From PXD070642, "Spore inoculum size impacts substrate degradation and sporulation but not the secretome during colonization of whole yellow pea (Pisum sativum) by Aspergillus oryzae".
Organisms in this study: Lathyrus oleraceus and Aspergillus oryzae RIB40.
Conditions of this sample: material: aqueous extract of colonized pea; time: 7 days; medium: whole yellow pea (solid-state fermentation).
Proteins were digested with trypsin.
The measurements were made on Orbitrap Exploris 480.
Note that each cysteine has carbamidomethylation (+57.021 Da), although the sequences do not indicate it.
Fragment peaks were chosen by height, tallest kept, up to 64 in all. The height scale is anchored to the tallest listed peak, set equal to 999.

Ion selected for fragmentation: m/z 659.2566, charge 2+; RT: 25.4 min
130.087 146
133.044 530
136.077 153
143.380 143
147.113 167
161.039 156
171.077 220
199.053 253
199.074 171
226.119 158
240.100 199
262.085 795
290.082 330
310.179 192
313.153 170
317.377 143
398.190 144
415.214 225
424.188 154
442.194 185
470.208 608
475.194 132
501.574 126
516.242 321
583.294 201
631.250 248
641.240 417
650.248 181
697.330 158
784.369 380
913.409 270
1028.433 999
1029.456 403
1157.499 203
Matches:
  CEDESNLCYK, firm, 99%
Mods: only the fixed ones
Chemical formula: C52H80N14O22S2
Matched intensity: 57%
Cleavages seen: 9 of 9
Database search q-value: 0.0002
Precursor neutral mass: 1316.499 Da
Assignments: y(1) 147.113, y(2) 310.179, y(3) 470.208, y(4) 583.294, y(5) 697.330, y(6) 784.369, y(7) 913.409, y(8) 1028.433, y(9) 1157.499, b(2) 290.082, y(1)-NH3 130.087, a(1) 133.044, a(2) 262.085, parent-H2O^2 650.248, imm Y 136.077